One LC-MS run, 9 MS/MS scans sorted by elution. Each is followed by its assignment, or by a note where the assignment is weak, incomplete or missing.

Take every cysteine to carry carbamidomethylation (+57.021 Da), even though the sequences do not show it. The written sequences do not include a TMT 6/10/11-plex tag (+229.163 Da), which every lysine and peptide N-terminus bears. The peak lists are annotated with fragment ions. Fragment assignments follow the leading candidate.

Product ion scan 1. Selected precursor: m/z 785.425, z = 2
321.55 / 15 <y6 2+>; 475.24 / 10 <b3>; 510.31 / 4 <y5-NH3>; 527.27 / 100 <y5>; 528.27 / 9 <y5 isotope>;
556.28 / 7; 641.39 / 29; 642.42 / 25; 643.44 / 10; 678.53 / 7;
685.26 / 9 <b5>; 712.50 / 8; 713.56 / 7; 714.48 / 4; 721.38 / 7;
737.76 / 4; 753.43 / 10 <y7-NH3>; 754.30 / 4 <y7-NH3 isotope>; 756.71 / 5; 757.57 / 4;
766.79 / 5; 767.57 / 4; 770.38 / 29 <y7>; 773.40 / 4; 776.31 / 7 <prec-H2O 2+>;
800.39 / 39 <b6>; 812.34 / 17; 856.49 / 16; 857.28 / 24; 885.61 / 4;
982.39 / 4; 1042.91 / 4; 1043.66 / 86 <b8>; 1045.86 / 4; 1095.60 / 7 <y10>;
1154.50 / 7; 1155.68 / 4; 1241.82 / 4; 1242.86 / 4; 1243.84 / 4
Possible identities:
1) SASPIN(deam)QDPAALR, fairly high, 90%

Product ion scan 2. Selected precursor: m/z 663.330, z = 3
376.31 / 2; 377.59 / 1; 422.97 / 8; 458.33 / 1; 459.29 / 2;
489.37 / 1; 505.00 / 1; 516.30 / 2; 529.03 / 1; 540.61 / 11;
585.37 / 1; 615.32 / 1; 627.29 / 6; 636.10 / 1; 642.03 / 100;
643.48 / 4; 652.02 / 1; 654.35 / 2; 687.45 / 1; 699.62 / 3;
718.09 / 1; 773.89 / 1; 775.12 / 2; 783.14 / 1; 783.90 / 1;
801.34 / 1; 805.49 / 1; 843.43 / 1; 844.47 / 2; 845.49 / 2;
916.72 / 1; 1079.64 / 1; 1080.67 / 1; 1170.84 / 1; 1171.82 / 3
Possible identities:
1) VQQCGEQQWVHFGR, fairly high, 90%

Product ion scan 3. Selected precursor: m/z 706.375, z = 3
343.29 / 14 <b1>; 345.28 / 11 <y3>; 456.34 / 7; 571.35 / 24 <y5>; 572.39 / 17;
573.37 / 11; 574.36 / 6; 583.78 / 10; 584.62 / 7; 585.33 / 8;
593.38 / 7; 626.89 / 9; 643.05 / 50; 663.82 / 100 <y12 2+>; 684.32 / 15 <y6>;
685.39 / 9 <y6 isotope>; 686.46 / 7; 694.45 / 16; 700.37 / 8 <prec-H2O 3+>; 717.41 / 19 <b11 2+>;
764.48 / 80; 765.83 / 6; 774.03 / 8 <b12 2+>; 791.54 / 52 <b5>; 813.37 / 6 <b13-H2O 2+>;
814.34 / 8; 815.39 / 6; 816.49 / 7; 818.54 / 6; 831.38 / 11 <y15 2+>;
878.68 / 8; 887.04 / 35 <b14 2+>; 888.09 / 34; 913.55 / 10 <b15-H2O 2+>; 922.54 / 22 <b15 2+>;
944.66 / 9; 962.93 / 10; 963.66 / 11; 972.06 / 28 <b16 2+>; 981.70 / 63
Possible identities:
1) ILYGDSFSAVEIPEAVR with a sodium ion in place of a proton (+21.982 Da) (unlocalised), low, 40%

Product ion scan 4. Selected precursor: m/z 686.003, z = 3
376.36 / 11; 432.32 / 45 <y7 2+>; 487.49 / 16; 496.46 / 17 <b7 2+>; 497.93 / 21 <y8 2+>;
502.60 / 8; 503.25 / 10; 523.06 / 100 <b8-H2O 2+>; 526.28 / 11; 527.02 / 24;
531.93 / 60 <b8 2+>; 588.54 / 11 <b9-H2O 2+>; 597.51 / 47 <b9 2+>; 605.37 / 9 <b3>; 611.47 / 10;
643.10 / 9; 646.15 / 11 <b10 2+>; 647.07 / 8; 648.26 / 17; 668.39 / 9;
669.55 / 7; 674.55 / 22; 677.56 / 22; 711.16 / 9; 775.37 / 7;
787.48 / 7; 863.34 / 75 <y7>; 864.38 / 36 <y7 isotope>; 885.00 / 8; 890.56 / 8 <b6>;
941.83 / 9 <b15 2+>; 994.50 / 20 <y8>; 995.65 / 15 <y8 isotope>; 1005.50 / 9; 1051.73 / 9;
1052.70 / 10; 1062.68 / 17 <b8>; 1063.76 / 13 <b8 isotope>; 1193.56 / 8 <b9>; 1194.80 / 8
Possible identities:
1) FLDLGDTAMPN(deam)EFAER, very low, 35%

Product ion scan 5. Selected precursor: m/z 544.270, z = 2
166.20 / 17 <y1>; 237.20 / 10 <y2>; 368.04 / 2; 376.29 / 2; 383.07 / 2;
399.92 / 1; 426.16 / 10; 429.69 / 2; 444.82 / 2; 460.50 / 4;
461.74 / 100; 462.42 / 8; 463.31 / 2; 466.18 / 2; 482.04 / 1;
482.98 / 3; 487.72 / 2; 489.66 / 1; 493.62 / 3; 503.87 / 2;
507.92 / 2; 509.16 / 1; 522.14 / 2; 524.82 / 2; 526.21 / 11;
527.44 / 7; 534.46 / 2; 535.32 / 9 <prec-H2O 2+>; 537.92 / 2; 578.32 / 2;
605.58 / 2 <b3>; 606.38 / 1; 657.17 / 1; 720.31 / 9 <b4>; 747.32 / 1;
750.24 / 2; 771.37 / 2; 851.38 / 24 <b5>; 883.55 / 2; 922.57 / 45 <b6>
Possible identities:
1) EVFDMAF, fairly high, 95%

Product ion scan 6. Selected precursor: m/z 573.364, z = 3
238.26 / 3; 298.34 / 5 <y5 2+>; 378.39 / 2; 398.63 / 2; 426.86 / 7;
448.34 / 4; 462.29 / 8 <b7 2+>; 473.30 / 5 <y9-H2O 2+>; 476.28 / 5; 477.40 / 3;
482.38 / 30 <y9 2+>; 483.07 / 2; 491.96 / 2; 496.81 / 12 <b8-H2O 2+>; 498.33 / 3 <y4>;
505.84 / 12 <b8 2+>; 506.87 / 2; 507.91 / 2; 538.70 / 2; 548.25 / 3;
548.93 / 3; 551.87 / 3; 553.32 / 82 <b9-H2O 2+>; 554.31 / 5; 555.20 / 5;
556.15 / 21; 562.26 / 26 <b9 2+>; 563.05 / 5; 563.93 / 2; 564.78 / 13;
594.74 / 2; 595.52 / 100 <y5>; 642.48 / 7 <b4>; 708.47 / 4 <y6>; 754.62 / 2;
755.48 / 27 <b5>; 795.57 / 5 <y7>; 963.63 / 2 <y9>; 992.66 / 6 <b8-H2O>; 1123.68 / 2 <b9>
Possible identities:
1) VALELPASLPPLLR, fairly high, 90%

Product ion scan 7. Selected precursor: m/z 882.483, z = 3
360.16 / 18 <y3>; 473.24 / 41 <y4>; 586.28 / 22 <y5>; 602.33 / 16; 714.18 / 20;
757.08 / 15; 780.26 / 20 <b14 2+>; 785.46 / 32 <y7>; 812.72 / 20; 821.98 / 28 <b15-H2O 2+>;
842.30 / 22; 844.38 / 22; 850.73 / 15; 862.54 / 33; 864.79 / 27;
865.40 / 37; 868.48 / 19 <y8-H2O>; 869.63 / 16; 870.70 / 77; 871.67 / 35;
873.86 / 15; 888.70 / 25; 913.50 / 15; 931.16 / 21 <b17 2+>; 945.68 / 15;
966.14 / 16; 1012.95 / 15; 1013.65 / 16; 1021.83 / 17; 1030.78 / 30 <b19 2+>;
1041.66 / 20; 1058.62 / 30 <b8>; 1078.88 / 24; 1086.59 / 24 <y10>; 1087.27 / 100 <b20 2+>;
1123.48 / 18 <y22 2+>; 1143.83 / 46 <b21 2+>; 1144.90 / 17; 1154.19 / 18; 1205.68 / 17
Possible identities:
1) LGLMMIGLGGNN(deam)GTTVTAQILANR, medium, 70%
2) LGLMMIGLGGN(deam)NGTTVTAQILANR, very low, 15%

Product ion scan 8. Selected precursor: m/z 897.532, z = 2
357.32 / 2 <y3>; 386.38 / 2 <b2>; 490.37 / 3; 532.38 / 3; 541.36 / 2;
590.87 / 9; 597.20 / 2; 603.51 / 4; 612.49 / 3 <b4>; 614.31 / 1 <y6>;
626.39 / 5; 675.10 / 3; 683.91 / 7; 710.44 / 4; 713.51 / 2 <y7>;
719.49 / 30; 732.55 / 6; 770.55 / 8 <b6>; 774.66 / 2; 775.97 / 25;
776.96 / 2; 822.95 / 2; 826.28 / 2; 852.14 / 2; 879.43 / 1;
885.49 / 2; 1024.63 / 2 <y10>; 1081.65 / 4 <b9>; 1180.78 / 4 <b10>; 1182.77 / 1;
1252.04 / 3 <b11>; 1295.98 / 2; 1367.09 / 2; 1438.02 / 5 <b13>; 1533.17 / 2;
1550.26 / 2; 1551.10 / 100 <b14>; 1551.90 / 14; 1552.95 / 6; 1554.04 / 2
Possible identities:
1) GVLLGTPTLVADALPQ, high, 99%

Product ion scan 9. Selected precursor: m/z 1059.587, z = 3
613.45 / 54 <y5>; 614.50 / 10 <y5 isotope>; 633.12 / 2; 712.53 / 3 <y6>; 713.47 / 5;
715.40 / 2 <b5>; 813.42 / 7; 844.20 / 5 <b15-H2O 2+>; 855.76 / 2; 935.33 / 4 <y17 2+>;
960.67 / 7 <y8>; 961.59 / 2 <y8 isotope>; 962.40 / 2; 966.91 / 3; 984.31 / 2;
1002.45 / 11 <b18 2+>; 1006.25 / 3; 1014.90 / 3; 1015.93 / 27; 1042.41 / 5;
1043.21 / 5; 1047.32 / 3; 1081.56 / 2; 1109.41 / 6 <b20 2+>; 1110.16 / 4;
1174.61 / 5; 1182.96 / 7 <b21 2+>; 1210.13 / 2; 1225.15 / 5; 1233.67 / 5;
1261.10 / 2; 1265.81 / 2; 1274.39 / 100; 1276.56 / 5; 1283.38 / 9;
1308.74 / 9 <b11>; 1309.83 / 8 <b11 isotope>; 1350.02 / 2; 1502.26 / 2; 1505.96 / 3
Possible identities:
1) GVSELN(deam)GQPPVPVTVLNADVFTVPIDLR, medium, 70%
2) GVSELNGQ(deam)PPVPVTVLNADVFTVPIDLR, very low, 15%

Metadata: Organism: Paratrimastix pyriformis. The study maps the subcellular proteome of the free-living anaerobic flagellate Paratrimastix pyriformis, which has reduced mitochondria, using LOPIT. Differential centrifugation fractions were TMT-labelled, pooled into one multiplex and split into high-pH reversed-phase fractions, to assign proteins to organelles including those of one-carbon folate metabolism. The sample: material: cells; tmt channels: differential centrifugation subcellular fractions (LOPIT). Digestion: trypsin. The measurements used Orbitrap Fusion as the mass spectrometer and CID for fragmentation. MS2 resolution: low (0.5 m/z tolerance).